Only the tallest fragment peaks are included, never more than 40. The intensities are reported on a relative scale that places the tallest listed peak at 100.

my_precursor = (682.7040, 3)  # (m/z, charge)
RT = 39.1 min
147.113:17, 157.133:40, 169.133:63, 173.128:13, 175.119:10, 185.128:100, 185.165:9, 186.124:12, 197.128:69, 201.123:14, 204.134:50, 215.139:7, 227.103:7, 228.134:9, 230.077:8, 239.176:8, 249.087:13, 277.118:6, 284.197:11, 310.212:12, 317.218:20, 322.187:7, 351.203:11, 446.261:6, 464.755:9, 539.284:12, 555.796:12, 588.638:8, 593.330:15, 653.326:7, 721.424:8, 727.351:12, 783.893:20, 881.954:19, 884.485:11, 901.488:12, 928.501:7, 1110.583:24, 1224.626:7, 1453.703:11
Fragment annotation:
147.113: y1
157.133: a2
169.133: VP-CO internal
185.128: b2
186.124: y2-H2O
197.128: VP internal
204.134: y2
227.103: PE internal
228.134: IN internal
230.077: ND internal
277.118: FE internal
284.197: b3
310.212: PVI internal
317.218: y3
446.261: y4
539.284: PVIND internal
555.796: y9^2+
593.330: y5
653.326: PVINDN internal
721.424: y6
727.351: y12^2+
783.893: y13^2+
881.954: y15^2+
884.485: y7
1110.583: y9
1224.626: y10
1453.703: y12
Putative peptide: LAVPVINDNPEYKFEIGK
Confidence: firm, 99%
Runners-up: none
Calculated monoisotopic mass: 2045.0833 Da
Precursor error: +3.3 ppm
Intensity explained: 82%
Source protein: 1-deoxy-D-xylulose-5-phosphate synthase (dxs_2, A0AAQ2Z6S1)
Position in protein: 168-185
Protein's organism: Roseburia intestinalis
Neutral mass: 2045.090 Da

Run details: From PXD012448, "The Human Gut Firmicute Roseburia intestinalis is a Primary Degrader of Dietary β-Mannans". The sample material stems from Roseburia intestinalis L1-82. Sample conditions: strain: L1-82; genome: PRJNA30005; medium: YCFA with 0.5% acetylated galactoglucomannan; time: mid-exponential phase. Proteolytic enzyme: trypsin. Note that the data were acquired on Q Exactive with HCD fragmentation.